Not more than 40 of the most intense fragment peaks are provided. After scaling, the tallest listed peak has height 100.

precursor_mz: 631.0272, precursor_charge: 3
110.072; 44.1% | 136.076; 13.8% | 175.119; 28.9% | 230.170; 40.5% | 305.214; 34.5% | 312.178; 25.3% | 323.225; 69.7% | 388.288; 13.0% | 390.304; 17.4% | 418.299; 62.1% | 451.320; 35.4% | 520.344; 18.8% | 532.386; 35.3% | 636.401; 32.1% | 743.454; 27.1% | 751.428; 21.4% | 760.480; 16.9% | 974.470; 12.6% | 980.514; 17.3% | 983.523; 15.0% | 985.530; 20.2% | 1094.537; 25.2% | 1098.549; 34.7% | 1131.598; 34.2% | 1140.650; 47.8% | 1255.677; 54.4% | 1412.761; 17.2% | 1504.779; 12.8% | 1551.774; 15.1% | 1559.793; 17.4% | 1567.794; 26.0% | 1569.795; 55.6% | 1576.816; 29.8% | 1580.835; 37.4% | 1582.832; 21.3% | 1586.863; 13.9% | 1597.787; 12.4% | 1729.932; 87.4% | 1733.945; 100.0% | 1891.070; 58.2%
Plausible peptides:
* [+304.2071]-LWRPPADDGGAK[+304.2071] (strong, 85%)
PTMs: a TMTpro tag on the N-terminus and a TMTpro tag on K12
Chemical formula: C73[13C]14H137N19[15N]4O23
Calculated mass: 1890.0609 Da
Cleavages seen: 5 of 11
Order not shown by the fragments: W2-R3, P4-D7, G9-A11
Identified fragments:
418.299  b1
1891.070  prec
1255.677  b8
1140.650  b7
451.320  y1
305.214  cleaved tag
1131.598  y9
636.401  y4
743.454  b3-NH3
751.428  y5
390.304  a1
760.480  b3

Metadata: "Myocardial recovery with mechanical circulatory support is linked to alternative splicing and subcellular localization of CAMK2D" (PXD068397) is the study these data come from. Source species: Homo sapiens. Digestion was done with trypsin. Measurements were performed with Q Exactive HF-X as the instrument. Peaks come from MaxQuant's processed lists, in which most multiply charged fragments are given as 1+.